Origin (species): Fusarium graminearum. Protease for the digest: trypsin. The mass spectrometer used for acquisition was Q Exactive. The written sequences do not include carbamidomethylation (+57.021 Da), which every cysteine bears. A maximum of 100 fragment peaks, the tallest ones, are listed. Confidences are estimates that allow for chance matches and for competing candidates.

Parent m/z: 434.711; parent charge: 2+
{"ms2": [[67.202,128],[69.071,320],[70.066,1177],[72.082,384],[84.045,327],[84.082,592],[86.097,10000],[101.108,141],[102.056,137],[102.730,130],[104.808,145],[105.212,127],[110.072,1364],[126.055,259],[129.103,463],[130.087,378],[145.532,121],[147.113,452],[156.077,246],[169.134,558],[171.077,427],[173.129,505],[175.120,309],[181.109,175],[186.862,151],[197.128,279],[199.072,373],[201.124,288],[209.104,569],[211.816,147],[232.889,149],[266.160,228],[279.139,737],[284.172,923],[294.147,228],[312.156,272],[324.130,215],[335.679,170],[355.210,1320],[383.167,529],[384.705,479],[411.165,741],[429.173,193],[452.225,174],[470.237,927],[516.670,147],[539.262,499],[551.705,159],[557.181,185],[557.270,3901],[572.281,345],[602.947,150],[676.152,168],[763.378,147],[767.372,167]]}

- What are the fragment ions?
  147.113 = y1 +K | 284.172 = y2 +H | 355.210 = y3 +A | 470.237 = y4 +D | 557.270 = y5 +S | 279.139 = y5++ | 335.679 = y6++ +I | 199.072 = b2 +[Gln->pyro-Glu]-QS | 312.156 = b3 +I | 129.103 = y1-H2O | 130.087 = y1-NH3 | 266.160 = y2-H2O | 452.225 = y4-H2O | 539.262 = y5-H2O | 294.147 = b3-H2O | 84.045 = a1 | 171.077 = a2 | 173.129 = int SI-CO | 181.109 = int AH-CO | 201.124 = int SI | 209.104 = int AH | 324.130 = int DAH | 411.165 = int SDAH | 84.082 = imm(K-NH3) | 86.097 = imm(L/I) | 101.108 = imm(K) | 110.072 = imm(H)

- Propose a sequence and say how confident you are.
  [Gln->pyro-Glu]-QSISDAHK
Probability: 0.99
Other contenders: nothing close